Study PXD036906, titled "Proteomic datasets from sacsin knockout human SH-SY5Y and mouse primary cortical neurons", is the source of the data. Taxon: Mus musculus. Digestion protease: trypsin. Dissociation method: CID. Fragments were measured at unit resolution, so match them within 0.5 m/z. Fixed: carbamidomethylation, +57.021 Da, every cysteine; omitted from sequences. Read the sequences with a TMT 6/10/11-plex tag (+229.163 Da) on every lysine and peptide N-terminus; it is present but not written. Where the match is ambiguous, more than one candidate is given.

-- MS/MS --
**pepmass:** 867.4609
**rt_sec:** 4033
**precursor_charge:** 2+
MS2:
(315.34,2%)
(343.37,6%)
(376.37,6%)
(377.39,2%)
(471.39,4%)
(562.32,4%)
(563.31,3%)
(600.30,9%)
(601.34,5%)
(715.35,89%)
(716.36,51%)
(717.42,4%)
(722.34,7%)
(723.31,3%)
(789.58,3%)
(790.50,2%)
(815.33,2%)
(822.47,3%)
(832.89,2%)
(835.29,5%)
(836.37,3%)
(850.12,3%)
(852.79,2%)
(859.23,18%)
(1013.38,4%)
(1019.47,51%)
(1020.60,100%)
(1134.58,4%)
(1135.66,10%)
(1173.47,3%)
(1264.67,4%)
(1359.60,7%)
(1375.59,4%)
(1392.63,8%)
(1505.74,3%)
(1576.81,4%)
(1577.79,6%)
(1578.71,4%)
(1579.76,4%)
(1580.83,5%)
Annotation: y1 (376.37), y3 (562.32), y4 (722.34), y5 (835.29), y7 (1019.47), y8 (1134.58), b1 (343.37), b2 (471.39), b3 (600.30), b4 (715.35), a1 (315.34), prec-NH3^2 (859.23), y1 13C (377.39), b3 13C (601.34), b4 13C (716.36), y4 13C (723.31), y5 13C (836.37)
Candidate peptides:
  IQEDPSLCGEK | very strong, 99%
Mods: only the fixed ones
Chemical formula: C68[13C]8H126N16[15N]2O25S
Calculated monoisotopic mass: 1732.9071 Da
Share of listed intensity explained: 58%
Cleavages seen: 8 of 10
From protein: COMM domain-containing protein 9 (Commd9, Q8K2Q0)
Organism: Mus musculus
Residues the ladder does not order: P5-S6, G9-E10